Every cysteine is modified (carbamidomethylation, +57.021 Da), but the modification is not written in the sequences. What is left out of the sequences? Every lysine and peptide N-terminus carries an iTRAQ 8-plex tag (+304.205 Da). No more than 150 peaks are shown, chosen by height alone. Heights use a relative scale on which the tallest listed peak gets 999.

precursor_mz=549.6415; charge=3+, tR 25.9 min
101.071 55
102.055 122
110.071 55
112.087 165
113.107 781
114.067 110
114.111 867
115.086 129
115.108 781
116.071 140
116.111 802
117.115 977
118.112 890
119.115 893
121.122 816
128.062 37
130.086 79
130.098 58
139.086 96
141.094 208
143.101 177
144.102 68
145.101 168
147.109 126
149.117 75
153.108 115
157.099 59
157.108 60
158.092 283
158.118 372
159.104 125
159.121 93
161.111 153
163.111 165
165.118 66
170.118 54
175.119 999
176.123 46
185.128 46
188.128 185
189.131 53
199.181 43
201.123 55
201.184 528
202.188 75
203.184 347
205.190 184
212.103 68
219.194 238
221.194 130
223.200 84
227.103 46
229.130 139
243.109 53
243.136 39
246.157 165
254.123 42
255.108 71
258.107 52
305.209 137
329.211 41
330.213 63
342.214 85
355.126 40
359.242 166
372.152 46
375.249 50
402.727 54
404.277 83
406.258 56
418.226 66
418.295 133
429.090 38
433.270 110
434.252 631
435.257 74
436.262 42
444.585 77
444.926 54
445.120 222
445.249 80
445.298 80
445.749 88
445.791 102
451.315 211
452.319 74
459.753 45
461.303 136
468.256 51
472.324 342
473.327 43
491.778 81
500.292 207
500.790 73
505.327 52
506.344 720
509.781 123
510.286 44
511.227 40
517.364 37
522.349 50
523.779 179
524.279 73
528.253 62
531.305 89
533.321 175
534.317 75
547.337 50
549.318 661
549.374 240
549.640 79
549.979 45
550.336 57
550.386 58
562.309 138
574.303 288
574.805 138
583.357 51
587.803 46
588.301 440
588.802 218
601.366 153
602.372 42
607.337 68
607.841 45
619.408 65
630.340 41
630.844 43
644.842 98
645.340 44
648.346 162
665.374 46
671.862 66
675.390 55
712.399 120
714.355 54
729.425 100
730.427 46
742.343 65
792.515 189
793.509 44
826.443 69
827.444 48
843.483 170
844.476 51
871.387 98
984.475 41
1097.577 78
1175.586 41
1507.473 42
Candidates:
1. EVDRNQELLAR (confident, 99%)
Chemical formula: C62[13C]7H119N22[15N]O23
Precursor mass error: -1.7 ppm
Intensity explained: 56%
Backbone bonds with an ion: 10 of 10
Neutral mass: 1645.903 Da
Residues whose order the peaks leave open: none
Assignments: y1 (175.119), reporter ion (117.115), reporter ion (119.115), reporter ion (118.112), reporter ion (114.111), reporter ion (121.122), reporter ion (116.111), reporter ion (113.107), reporter ion (115.108), b1 (434.252), b7++ (588.301), y4 (472.324), y1-NH3 (158.092), b7++ isotope (588.802), y8++ (500.292), b6++ (523.779), b2 (533.321), y3 (359.242), y2 (246.157), imm(R-NH3) (112.087), b3 (648.346), y5 (601.366), y2-NH3 (229.130), whole tag (305.209), imm(E) (102.055), y6-NH3 (712.399), y6 (729.425), b8++ (644.842), y3-NH3 (342.214), y8-NH3++ (491.778), p+++ (549.640), y9-NH3 (1097.577), b2 isotope (534.317), b1 isotope (435.257), y8++ isotope (500.790), b6++ isotope (524.279), y7-NH3 (826.443), y10++ (607.337), int RNQE (528.253), y1-H2O (157.108), a1 (406.258), imm(Q) (101.071), b4++ (402.727), a2 (505.327), y5-H2O (583.357), y7-NH3 isotope (827.444), int NQE (372.152), y1 isotope (176.123), y6 isotope (730.427), p+++ isotope (549.979), b5++ (459.753), y10++ isotope (607.841), b8++ isotope (645.340), y4 isotope (473.327), b1 2nd isotope (436.262), y5 isotope (602.372), b3-H2O (630.340), b7 (1175.586)

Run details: Organism: Rattus rattus. Sample conditions: material: INS-1E insulinoma cells; strain: INS-1E. Digestion protease: trypsin. Fragmentation was carried out by HCD, with LTQ Orbitrap Velos as the instrument.